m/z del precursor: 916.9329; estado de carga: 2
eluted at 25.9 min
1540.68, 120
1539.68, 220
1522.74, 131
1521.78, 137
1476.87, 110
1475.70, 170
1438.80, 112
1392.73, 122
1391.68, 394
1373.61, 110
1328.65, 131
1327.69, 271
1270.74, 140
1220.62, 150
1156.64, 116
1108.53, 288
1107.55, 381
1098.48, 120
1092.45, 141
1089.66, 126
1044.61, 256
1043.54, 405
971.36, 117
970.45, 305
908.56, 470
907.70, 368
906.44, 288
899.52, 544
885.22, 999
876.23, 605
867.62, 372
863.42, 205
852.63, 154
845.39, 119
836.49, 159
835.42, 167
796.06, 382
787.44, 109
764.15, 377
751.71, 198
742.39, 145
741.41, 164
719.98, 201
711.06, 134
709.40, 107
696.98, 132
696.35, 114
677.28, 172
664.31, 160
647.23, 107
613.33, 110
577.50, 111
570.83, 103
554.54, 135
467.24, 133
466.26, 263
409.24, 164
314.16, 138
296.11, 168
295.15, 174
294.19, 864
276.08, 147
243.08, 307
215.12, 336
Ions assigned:
y(2): 294.19
y(12): 1391.68
y(14)^2: 796.06
y(9): 1107.55
parent-H2O^2: 907.70
a(2): 215.12
b(2): 243.08
y(8): 970.45
y(9) M+1: 1108.53
y(4): 466.26
b(14): 1539.68
b(8): 863.42
y(3): 409.24
y(6): 741.41
y(15)^2: 852.63
y(10): 1220.62
b(10): 1092.45
b(3): 314.16
b(14)-H2O: 1521.78
y(9)^2: 554.54
b(14)-H2O M+1: 1522.74
y(12) M+1: 1392.73
b(14) M+1: 1540.68
b(8)-H2O: 845.39
y(8) M+1: 971.36
y(12)^2: 696.35
y(12)-H2O: 1373.61
b(6): 613.33
b(7)-NH3: 709.40
First choice: ELAQGNLHTQM[+15.9949]QGDFK
Probability: 99%
Modified residues: oxidation on M11 | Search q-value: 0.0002 | Neutral mass: 1831.851 Da

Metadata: An anaerobic enrichment culture dominated by Acetobacterium wieringae (with a minor Comamonas sp.) was grown on H2/bicarbonate with or without isoprene to find proteins involved in isoprene reduction to methylbutene. Label-free comparative metaproteomics of replicate cultures from both conditions was combined with metagenome-assembled genomes. The sample: organism: enrichment culture (Acetobacterium wieringae and Comamonas sp.); material: cells; medium: H2/bicarbonate minimal medium; treatment: no isoprene; time: 10 days. The protein sample was treated with trypsin for digestion. Fragmentation was carried out by HCD, with Orbitrap Fusion Lumos as the instrument. Fragment tolerance: 0.5 m/z.